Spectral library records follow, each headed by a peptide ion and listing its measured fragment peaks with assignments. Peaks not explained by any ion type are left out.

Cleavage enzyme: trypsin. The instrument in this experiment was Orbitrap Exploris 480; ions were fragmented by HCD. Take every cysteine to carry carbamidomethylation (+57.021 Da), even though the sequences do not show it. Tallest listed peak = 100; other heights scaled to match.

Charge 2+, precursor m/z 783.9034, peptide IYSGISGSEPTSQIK
129.10 12 y_1-H2O
130.09 3 y_1-NH3
136.08 29 imm(Y)
147.11 11 y_1
249.16 49 a_2
251.10 4 int(YS)
258.14 11 int(SGI)
260.20 5 y_2
277.15 27 b_2
290.11 3 int(YSG-H2O)
308.12 5 int(YSG)
364.19 8 b_3
371.23 8 y_3-NH3
393.21 10 a_4
403.20 11 b_4-H2O
421.21 17 b_4
475.29 4 y_4
506.30 12 a_5
516.28 3 b_5-H2O
527.28 3 int(PTSQI)
534.29 6 b_5
636.83 4 y_13-H2O²⁺
673.39 38 y_6
718.35 3 y_14-H2O²⁺
727.36 4 y_14²⁺
774.90 7 prec-H2O²⁺
802.43 7 y_7
889.46 12 y_8
946.48 39 y_9
1015.51 6 y_10-H2O
1033.52 100 y_10
1146.60 9 y_11
1203.62 19 y_12
1272.64 4 y_13-H2O
1290.65 53 y_13
1453.73 3 y_14
Confidence in the match: 0.99

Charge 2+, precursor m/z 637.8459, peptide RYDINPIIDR
112.09 8 imm(R-NH3)
136.08 54 imm(Y)
157.11 8 y_1-H2O
158.09 11 y_1-NH3
175.12 100 y_1
201.12 9 int(DI-CO)
229.12 10 int(DI)
273.12 7 y_2-NH3
435.20 28 b_3
613.37 6 y_5
628.84 9 prec-H2O²⁺
629.33 67 prec-NH3²⁺
662.33 20 b_5
727.41 21 y_6
840.50 27 y_7
872.46 10 b_7
955.52 8 y_8
985.54 6 b_8
1100.57 42 b_9
1118.59 15 y_9
Confidence in the match: 0.99